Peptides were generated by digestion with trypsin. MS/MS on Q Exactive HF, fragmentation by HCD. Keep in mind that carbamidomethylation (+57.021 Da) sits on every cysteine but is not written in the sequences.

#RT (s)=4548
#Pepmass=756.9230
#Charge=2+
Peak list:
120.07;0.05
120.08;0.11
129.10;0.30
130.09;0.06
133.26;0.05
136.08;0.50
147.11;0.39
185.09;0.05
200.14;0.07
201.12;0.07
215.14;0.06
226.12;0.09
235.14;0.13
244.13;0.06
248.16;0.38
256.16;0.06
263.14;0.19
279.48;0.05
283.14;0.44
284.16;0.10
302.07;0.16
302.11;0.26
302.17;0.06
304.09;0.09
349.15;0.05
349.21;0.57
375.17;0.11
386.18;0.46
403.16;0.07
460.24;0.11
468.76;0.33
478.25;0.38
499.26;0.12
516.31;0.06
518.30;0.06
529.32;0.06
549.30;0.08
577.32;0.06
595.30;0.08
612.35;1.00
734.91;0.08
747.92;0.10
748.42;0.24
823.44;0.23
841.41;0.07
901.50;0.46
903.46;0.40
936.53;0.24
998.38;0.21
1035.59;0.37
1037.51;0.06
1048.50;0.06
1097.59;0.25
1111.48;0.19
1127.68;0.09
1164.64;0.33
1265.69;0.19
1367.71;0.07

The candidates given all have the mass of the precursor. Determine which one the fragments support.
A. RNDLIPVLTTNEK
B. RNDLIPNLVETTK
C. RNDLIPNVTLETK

B = RNDLIPNLVETTK. How many b and y ions match? 6 for A, 17 for B and 9 for C.

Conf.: secure, 99%
Fragment matches:
mz,ion
129.10,y1-H2O
130.09,y1-NH3
147.11,y1
248.16,y2
349.21,y3
386.18,b3
460.24,y4-H2O
468.76,b8^2
478.25,y4
499.26,b4
518.30,b9^2
577.32,y5
612.35,b5
747.92,precursor-H2O^2
748.42,precursor-NH3^2
823.44,b7
901.50,y8
936.53,b8
1035.59,b9
1127.68,y10
1164.64,b10
1265.69,b11